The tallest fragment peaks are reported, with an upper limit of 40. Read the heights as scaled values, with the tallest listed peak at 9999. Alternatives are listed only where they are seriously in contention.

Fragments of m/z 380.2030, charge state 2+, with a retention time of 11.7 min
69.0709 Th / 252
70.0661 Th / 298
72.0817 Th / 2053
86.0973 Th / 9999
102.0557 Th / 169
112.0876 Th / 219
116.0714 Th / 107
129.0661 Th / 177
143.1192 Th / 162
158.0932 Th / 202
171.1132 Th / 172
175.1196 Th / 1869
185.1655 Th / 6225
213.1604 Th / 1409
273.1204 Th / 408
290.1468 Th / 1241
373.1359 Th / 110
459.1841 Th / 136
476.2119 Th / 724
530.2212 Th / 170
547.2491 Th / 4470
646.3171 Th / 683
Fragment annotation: 175.1196 -> y1 +R, 290.1468 -> y2 +D, 476.2119 -> y4 +GE, 547.2491 -> y5 +A, 646.3171 -> y6 +V, 213.1604 -> b2 +IV, 158.0932 -> y1-17, 273.1204 -> y2-17, 459.1841 -> y4-17, 530.2212 -> y5-17, 185.1655 -> a2, 129.0661 -> int. AG, 143.1192 -> int. VA-28, 171.1132 -> int. VA, 373.1359 -> int. AGED, 72.0817 -> immonium V, 86.0973 -> immonium L/I, 102.0557 -> immonium E, 112.0876 -> immonium R-17
Candidates:
1. IVAGEDR, very strong
Modifications: none | Elemental formula: C31H54N10O12 | Calculated mass: 758.3923 Da | Explained intensity: 98% | Bonds covered: 5 of 6 | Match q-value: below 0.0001 | Protein's organism: Gibberella zeae | Neutral mass: 758.391 Da | Residues whose order the peaks leave open: G4-E5

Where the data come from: The sample originates from Fusarium graminearum. Sample details: extract: stress granule-enriched fraction. The protease used was trypsin. Instrument used: Q Exactive.